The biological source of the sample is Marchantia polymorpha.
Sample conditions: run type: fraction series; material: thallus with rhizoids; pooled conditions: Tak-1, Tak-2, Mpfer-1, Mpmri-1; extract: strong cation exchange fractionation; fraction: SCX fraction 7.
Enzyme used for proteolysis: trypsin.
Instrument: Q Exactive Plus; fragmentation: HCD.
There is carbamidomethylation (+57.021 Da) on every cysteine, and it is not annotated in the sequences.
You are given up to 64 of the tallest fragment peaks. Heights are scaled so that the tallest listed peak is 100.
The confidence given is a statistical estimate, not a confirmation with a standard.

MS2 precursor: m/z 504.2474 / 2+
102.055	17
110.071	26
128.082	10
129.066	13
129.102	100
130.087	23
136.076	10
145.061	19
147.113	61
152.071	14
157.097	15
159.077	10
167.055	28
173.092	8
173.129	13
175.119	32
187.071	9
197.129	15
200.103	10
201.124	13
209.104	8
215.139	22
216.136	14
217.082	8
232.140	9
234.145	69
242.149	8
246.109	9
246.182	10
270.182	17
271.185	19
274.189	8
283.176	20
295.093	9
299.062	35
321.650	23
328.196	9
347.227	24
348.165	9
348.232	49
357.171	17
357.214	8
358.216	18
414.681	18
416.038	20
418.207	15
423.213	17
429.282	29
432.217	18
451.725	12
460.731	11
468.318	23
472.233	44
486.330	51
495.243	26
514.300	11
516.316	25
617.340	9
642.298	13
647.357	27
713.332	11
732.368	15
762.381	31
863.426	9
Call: SGTDMSPGKK
Est. probability: 0.99
Mods: none
Calculated monoisotopic mass: 1006.4753 Da
Explained intensity: 34%
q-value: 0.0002
Annotation:
129.102	y1-H2O
130.087	y1-NH3
145.061	b2
147.113	y1
246.109	b3
283.176	internal-PGK
423.213	y8-H2O²⁺
429.282	y4
432.217	y8²⁺
451.725	y9-H2O²⁺
460.731	y9²⁺
495.243	parent-H2O²⁺
516.316	y5
647.357	y6
762.381	y7
863.426	y8